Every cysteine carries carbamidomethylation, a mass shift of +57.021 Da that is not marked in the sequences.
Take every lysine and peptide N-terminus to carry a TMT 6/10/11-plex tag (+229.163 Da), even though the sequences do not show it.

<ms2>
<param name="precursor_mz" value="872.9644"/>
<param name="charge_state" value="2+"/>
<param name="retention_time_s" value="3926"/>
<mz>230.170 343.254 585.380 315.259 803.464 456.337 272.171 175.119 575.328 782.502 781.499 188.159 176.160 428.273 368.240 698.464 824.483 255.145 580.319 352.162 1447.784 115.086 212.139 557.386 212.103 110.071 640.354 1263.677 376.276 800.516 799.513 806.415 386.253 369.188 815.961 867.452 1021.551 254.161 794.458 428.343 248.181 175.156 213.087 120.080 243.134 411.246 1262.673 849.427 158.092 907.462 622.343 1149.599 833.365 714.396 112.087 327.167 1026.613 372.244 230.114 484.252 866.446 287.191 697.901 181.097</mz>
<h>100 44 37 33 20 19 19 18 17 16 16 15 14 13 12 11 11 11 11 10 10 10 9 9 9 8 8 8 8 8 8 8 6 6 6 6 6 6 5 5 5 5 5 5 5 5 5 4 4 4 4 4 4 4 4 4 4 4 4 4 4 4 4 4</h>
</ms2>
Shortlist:
  ILELT[Phospho]PEPDRPR	0.99
Mass error: +1.1 ppm
Intensity explained: 57%
Bonds covered: 9 of 11
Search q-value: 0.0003
Taxon: Homo sapiens
Precursor neutral mass: 1743.914 Da
Order not shown by the fragments: P6-E7, P8-D9
Fragment assignments:
* 175.119 = y1
* 272.171 = y2
* 428.273 = y3
* 640.354 = y5
* 866.446 = y7
* 343.254 = b1
* 456.337 = b2
* 585.380 = b3
* 698.464 = b4
* 158.092 = y1-NH3
* 254.161 = y2-H2O
* 255.145 = y2-NH3
* 411.246 = y3-NH3
* 622.343 = y5-H2O
* 849.427 = y7-NH3
* 781.499 = b5-H3PO4
* 315.259 = a1
* 428.343 = a2
* 557.386 = a3
* 369.188 = internal PDR
* 112.087 = imm(R-NH3)
* 230.170 = whole tag
* 782.502 = b5-H3PO4 iso1

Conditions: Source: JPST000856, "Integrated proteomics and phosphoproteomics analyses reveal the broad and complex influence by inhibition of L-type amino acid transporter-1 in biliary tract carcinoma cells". Taxonomy: Homo sapiens. Proteolysis was carried out with trypsin. The peptides were measured on Q Exactive.